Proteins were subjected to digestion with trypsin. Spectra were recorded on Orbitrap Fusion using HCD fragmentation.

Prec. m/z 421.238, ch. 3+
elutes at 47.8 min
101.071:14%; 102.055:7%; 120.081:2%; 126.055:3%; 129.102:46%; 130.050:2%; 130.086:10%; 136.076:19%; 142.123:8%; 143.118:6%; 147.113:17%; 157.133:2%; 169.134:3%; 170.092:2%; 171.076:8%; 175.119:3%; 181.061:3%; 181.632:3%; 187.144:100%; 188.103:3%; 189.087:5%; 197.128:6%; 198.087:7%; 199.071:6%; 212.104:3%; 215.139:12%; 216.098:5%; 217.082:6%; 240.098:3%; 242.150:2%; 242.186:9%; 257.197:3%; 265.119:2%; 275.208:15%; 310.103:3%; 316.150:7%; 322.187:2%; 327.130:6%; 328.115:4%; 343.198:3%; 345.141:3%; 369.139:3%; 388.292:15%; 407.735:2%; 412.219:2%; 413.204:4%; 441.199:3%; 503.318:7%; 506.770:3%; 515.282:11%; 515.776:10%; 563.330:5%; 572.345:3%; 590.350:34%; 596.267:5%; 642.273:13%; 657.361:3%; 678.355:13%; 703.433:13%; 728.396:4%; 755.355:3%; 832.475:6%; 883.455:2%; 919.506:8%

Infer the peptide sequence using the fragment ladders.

The precursor at m/z 421.238 with charge 3+ has a neutral mass of 1260.692 Da.

In the y series, reading runs from the C-terminus and begins at water plus a proton (19.018):
y1 147.113: +128.095 = K
y2 275.208: +128.095 = K
y3 388.292: +113.084 = L/I
y4 503.318: +115.026 = D
y5 590.350: +87.032 = S
y6 703.433: +113.083 = L/I
y7 832.475: +129.042 = E
y8 919.506: +87.031 = S
Final y -> MH+: 342.19 = a gap that fits R + W (order open)

Take a proton (1.007) as the start and read the b series from the N-terminus:
b2 215.139: +214.132 = a gap that fits L/I + T (order open)
b3 343.198: +128.059 = Q

So far the sequence reads [gap 214.132]QSELSDLKK, with masses in place of the unread parts. L = Leu or Ile.

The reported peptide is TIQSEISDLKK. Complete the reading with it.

214.132 = TI (calculated 214.132)
Peptide mass: 1260.693 Da (calculated).

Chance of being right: 99%
Matched peaks:
y1	147.11
y2	275.21
y3	388.29
y4	503.32
y5	590.35
y6	703.43
y7	832.48
y8	919.51
b2	215.14
b3	343.20
y1-H2O	129.10
y1-NH3	130.09
y2-H2O	257.20
y5-H2O	572.35
y7-H2O^2+	407.74
y9-H2O^2+	515.28
y9-NH3^2+	515.78
b2-H2O	197.13
b4-H2O	412.22
b4-NH3	413.20
a2	187.14
int QS-CO	188.10
int SE-CO	189.09
int QS-H2O	198.09
int SE-H2O	199.07
int QS	216.10
int SE	217.08
int IQ	242.15
int LK	242.19
int ISD	316.15
int QSE-H2O	327.13
int QSE	345.14
imm Q	101.07
imm E	102.06